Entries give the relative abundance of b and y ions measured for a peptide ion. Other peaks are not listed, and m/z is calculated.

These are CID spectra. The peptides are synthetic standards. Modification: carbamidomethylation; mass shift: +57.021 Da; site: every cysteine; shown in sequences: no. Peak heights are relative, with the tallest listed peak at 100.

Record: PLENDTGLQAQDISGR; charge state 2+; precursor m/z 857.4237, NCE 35
319.172=29 y3,
340.187=14 b3,
432.257=44 y4,
454.230=12 b4,
494.265=1 y9^2,
547.283=42 y5,
569.257=47 b5,
573.299=1 y11^2,
670.304=9 b6,
675.342=42 y6,
687.834=1 y13^2,
727.326=5 b7,
746.379=100 y7,
752.355=9 y14^2,
808.897=4 y15^2,
840.410=25 b8,
874.438=67 y8,
968.468=23 b9,
987.522=30 y9,
1039.505=13 b10,
1044.543=90 y10,
1145.591=98 y11,
1167.564=16 b11,
1260.618=27 y12,
1282.591=31 b12,
1374.661=37 y13,
1395.675=18 b13,
1482.707=6 b14,
1503.703=24 y14,
1539.729=2 b15,
1616.787=2 y15

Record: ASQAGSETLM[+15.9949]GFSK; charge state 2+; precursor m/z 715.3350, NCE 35
234.145=14 y2,
287.135=9 b3,
358.172=20 b4,
381.213=6 y3,
400.205=1 y7^2,
415.194=8 b5,
438.235=42 y4,
502.226=7 b6,
508.242=1 y9^2,
572.271=1 y11^2,
585.270=36 y5,
631.268=12 b7,
636.300=41 y12^2,
679.816=11 y13^2,
698.354=26 y6,
732.316=4 b8,
799.402=44 y7,
845.400=11 b9,
928.444=32 y8,
992.435=24 b10,
1015.477=38 y9,
1049.457=6 b11,
1072.498=100 y10,
1143.535=51 y11,
1196.525=35 b12,
1271.594=1 y12,
1283.557=10 b13,
1358.626=1 y13

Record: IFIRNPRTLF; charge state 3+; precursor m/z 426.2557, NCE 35
166.086=6 y1,
261.160=7 b2,
265.676=1 b4^2,
279.170=1 y2,
317.190=1 y5^2,
322.698=1 b5^2,
371.224=1 b6^2,
374.211=1 y6^2,
374.244=1 b3,
380.218=1 y3,
449.275=2 b7^2,
452.262=3 y7^2,
499.798=3 b8^2,
508.804=100 y8^2,
530.345=1 b4,
536.319=1 y4,
556.340=27 b9^2,
582.338=40 y9^2,
633.372=1 y5,
644.388=1 b5,
741.441=1 b6,
747.415=1 y6,
897.542=1 b7,
903.516=1 y7,
998.589=1 b8

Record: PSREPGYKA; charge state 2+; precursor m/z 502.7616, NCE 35
185.092=1 b2,
218.150=9 y2,
219.621=1 y4^2,
235.622=1 b4^2,
312.659=1 b6^2,
341.193=4 b3,
381.213=4 y3,
394.190=5 b7^2,
410.719=1 y7^2,
438.235=1 y4,
454.235=3 y8^2,
458.238=100 b8^2,
470.236=36 b4,
535.287=27 y5,
567.289=1 b5,
624.310=8 b6,
664.330=1 y6,
787.373=93 b7,
820.431=2 y7,
907.463=2 y8,
915.468=1 b8

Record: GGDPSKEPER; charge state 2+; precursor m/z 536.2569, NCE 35
175.119=7 y1,
230.077=2 b3,
304.162=1 y2,
327.130=2 b4,
329.680=3 y5^2,
336.153=1 b7^2,
373.196=2 y6^2,
401.214=17 y3,
414.162=9 b5,
421.722=100 y7^2,
449.201=4 b9^2,
479.235=9 y8^2,
542.257=1 b6,
658.352=10 y5,
671.299=11 b7,
745.384=5 y6,
842.437=5 y7,
897.395=15 b9,
957.464=1 y8